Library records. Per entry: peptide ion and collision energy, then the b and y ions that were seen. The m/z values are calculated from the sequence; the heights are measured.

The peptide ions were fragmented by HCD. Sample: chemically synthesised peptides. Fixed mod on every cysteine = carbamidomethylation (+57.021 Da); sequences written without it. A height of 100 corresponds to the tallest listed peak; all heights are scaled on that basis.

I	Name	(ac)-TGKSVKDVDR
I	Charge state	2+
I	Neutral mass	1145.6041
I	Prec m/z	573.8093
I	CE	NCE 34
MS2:
175.119 [52] "y1"
290.146 [6] "y2"
316.672 [1] "y5(2+)"
329.182 [7] "b3"
366.206 [1] "y6(2+)"
389.214 [40] "y3"
409.722 [12] "y7(2+)"
416.214 [14] "b4"
473.769 [14] "y8(2+)"
486.753 [1] "b9(2+)"
502.280 [40] "y9(2+)"
504.241 [26] "y4"
515.282 [5] "b5"
632.336 [46] "y5"
643.377 [2] "b6"
731.405 [36] "y6"
758.404 [8] "b7"
818.437 [100] "y7"
857.473 [1] "b8"
946.532 [4] "y8"
972.500 [10] "b9"
1003.553 [7] "y9"

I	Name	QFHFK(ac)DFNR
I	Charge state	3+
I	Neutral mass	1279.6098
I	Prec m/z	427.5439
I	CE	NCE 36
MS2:
175.119 [100] "y1"
289.162 [36] "y2"
436.230 [88] "y3"
503.249 [4] "y7(2+)"
551.257 [63] "y4"
560.262 [38] "b4"
721.363 [28] "y5"
868.431 [25] "y6"

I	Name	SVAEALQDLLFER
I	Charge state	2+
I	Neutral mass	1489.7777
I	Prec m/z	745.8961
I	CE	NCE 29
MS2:
175.119 [15] "y1"
187.108 [49] "b2"
258.145 [30] "b3"
304.162 [16] "y2"
387.187 [15] "b4"
451.230 [41] "y3"
458.225 [17] "b5"
460.745 [3] "y7(2+)"
517.287 [3] "y8(2+)"
564.314 [29] "y4"
571.309 [6] "b6"
652.846 [2] "y11(2+)"
677.398 [32] "y5"
792.425 [56] "y6"
814.394 [4] "b8"
920.484 [100] "y7"
927.478 [3] "b9"
1033.568 [80] "y8"
1104.605 [80] "y9"
1233.647 [34] "y10"
1304.684 [50] "y11"

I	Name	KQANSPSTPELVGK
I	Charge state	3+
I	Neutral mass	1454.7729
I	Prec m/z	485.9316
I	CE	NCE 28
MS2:
147.113 [6] "y1"
204.134 [21] "y2"
221.624 [1] "b4(2+)"
257.161 [2] "b2"
265.140 [6] "b5(2+)"
303.203 [15] "y3"
313.666 [4] "b6(2+)"
321.695 [100] "y6(2+)"
328.198 [4] "b3"
357.182 [4] "b7(2+)"
372.219 [11] "y7(2+)"
416.287 [14] "y4"
442.241 [9] "b4"
456.233 [1] "b9(2+)"
464.261 [16] "y9(2+)"
529.273 [50] "b5"
545.329 [9] "y5"
626.326 [2] "b6"
642.382 [85] "y6"
713.358 [10] "b7"
743.430 [12] "y7"
814.405 [8] "b8"
830.462 [9] "y8"
927.515 [2] "y9"

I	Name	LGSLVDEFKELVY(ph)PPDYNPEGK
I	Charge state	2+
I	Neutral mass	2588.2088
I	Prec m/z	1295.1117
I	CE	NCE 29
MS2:
204.134 [7] "y2"
258.145 [3] "b3"
371.229 [2] "b4"
430.230 [40] "y4"
470.297 [5] "b5"
544.273 [11] "y5"
585.324 [3] "b6"
707.336 [14] "y6"
714.367 [5] "b7"
861.435 [10] "b8"
919.416 [8] "y8"
989.530 [4] "b9"
1016.468 [100] "y9"
1060.467 [4] "y17(2+)"
1118.573 [10] "b10"
1231.657 [10] "b11"
1259.498 [19] "y10"
1330.725 [13] "b12"
1358.566 [7] "y11"
1471.651 [4] "y12"
1573.755 [15] "b13"

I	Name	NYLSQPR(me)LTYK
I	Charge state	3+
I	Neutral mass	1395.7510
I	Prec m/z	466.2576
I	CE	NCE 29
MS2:
147.113 [11] "y1"
278.114 [8] "b2"
310.176 [6] "y2"
391.198 [4] "b3"
396.242 [21] "y6(2+)"
411.224 [2] "y3"
460.272 [9] "y7(2+)"
503.788 [100] "y8(2+)"
560.330 [81] "y9(2+)"
641.861 [12] "y10(2+)"
791.477 [28] "y6"
919.536 [5] "y7"
1006.568 [9] "y8"

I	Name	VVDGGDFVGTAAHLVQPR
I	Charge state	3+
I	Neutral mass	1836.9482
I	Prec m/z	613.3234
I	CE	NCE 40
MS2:
175.119 [39] "y1"
199.144 [36] "b2"
272.172 [45] "y2"
314.171 [7] "b3"
375.224 [19] "y6(2+)"
400.230 [26] "y3"
410.743 [6] "y7(2+)"
446.262 [4] "y8(2+)"
496.785 [5] "y9(2+)"
499.299 [36] "y4"
525.296 [16] "y10(2+)"
574.830 [7] "y11(2+)"
612.383 [41] "y5"
648.365 [4] "y12(2+)"
734.389 [1] "y14(2+)"
749.442 [41] "y6"
762.900 [2] "y15(2+)"
820.479 [31] "y7"
891.516 [27] "y8"
992.564 [17] "y9"
1049.585 [100] "y10"
1148.653 [25] "y11"
1295.722 [5] "y12"